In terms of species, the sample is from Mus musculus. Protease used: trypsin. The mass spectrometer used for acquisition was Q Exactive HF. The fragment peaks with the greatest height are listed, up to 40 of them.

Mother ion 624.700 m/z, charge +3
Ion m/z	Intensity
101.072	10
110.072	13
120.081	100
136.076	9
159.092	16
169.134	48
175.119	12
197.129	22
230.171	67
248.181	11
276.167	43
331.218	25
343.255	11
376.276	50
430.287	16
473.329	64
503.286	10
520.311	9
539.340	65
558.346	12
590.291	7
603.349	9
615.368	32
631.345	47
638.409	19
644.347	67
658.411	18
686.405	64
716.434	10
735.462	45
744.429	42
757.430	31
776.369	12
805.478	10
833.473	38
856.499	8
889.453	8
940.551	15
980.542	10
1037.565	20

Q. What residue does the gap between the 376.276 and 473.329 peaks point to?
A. The gap comes to 97.053. The residue that fits is proline (P), residue mass 97.053.

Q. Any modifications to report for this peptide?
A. Yes, the peptide is modified: a TMT 6/10/11-plex tag on the N-terminus, carbamidomethylation on C2 and a TMT 6/10/11-plex tag on K13.

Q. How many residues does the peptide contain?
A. Length: 13 residues.

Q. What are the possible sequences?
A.
- [+229.1629]-LC[+57.0215]QIPVLGASMPK[+229.1629] - 90%

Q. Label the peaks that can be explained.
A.
  230.171 whole tag
  473.329 y2
  376.276 y1
  631.345 b3
  744.429 b4
  940.551 b6
  343.255 b1
  716.434 a4
  101.072 Q immonium
  503.286 b2
  603.349 a3
Looks chimeric with: [+229.1629]-TVQGAFFGVPVYK[+229.1629], 3+, precursor 624.37. Ions: b2 430.287, y2 539.340, b3 558.346, b4 615.368, y3 638.409, b5 686.405, y4 735.462, b6 833.473, b7 980.542, b8 1037.565